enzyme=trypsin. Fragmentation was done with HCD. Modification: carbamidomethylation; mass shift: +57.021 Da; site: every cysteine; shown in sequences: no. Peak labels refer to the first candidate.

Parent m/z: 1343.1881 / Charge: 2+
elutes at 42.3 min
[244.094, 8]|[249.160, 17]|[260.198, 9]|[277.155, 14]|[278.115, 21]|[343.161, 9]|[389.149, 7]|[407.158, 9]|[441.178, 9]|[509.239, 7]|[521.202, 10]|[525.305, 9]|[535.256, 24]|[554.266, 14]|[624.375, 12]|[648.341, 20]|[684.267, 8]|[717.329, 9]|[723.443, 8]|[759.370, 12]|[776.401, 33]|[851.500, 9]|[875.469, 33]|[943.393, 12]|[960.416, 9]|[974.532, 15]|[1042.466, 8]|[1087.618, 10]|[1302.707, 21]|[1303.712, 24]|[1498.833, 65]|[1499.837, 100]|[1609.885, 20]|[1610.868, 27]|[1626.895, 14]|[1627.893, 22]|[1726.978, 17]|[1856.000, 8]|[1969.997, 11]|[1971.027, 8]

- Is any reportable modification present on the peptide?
  No, nothing to report.

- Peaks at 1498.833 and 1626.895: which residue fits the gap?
  The interval measures 128.062 and matches glutamine (Q), residue mass 128.059.

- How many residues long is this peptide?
  The peptide has 22 residues.

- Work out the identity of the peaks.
  260.198 y2 +IK, 535.256 y4 +CD, 648.341 y5 +I, 776.401 y6 +Q, 875.469 y7 +V, 974.532 y8 +V, 1087.618 y9 +L, 1302.707 y11 +SQ, 1498.833 y13 +PV, 1626.895 y14 +Q, 277.155 b2 +YL, 554.266 b4 +YN, 717.329 b5 +Y, 960.416 b7 +NE, 759.370 y6-NH3, 1609.885 y14-NH3, 943.393 b7-NH3, 1042.466 b8-NH3, 249.160 a2, 244.094 NE internal, 278.115 YN internal, 343.161 NEV internal, 389.149 ICD internal, 407.158 YNE internal, 441.178 YNY internal, 521.202 NYNE internal, 525.305 PVSQL internal, 624.375 PVSQLV internal, 1303.712 y11 isotope, 1499.837 y13 isotope, 1627.893 y14 isotope

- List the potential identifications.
  YLYNYNEVQPVSQLVVQICDIK [secure, 99%]

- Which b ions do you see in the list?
  b2, b4, b5 and b7.

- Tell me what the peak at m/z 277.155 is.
  m/z 277.155 is b2: the first 2 residues (YL), charge 1+.

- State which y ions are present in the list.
  y2, y4, y5, y6, y7, y8, y9, y11, y13 and y14.

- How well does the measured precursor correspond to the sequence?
  That is an error of +3.6 ppm, since the calculated m/z is 1343.1833.